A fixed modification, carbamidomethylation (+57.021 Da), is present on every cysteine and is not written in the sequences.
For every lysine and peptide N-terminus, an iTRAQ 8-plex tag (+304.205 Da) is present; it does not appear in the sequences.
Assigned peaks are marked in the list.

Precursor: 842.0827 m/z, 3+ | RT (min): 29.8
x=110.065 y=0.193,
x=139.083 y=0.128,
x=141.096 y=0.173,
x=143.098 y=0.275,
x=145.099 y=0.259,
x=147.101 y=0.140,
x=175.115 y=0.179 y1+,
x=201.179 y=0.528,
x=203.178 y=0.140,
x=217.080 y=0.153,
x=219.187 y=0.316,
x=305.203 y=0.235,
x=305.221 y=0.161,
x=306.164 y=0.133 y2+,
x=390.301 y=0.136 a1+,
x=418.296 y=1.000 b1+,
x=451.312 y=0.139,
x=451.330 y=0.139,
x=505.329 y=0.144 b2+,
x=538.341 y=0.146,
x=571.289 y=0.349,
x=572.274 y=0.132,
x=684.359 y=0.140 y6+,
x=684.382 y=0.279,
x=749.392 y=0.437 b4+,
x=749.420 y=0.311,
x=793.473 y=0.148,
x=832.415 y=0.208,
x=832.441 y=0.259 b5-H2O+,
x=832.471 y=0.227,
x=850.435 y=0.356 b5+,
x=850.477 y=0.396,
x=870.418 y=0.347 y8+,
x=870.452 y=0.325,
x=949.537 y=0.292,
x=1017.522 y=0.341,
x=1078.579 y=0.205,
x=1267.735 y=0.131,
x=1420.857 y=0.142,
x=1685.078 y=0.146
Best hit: LSEDTVEADDQFGELGAHMR
Conf.: 0.90
Theoretical neutral mass: 2523.1854 Da; Precursor mass error: +16.2 ppm; Intensity explained: 32%; Stretches of unproven order: E3-D4, V6-F12, G13-E14, L15-H18

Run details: This sample is of Arachis hypogaea origin. Sample details: run type: fraction series; material: shell; extract: high-pH reversed-phase peptide fraction; itraq channels: mixed treatment conditions. The digestion used trypsin. Note that the instrument was TripleTOF 5600.